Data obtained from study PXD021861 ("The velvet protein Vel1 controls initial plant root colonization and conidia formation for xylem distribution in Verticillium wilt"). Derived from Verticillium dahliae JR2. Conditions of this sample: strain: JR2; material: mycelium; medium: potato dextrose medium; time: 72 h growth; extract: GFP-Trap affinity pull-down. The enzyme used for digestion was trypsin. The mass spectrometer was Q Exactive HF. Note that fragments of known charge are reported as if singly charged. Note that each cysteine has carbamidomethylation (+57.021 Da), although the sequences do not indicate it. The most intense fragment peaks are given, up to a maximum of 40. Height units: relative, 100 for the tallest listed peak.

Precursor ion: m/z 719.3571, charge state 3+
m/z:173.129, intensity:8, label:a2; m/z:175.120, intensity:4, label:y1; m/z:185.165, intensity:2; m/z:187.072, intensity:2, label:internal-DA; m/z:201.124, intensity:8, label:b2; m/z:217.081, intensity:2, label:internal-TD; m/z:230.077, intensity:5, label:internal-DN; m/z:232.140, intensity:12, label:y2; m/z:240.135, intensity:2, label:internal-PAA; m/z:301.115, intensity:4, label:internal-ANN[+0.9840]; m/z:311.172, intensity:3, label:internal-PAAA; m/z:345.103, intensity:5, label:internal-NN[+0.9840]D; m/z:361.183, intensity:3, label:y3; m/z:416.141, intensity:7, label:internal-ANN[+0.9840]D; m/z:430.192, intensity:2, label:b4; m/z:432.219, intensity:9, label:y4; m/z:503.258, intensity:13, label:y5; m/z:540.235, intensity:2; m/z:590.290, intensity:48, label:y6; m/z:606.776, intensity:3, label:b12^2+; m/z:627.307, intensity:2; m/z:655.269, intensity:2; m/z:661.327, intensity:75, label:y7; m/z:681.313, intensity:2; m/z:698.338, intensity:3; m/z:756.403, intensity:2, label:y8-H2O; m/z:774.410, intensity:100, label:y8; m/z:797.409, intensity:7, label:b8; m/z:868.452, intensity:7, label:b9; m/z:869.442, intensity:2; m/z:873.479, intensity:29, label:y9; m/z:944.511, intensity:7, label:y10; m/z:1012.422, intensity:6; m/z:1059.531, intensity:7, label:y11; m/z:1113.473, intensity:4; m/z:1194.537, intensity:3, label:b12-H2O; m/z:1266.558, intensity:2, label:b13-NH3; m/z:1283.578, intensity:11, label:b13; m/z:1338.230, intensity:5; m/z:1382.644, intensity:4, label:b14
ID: VTDNKPAAANN[+0.9840]DAVLASAAEGR, probability 0.60; else VTDNKPAAAN[+0.9840]NDAVLASAAEGR, probability 0.40
Localization is not certain.
From protein: RRM domain-containing protein (BJF96_g2511, A0A2J8FCL4)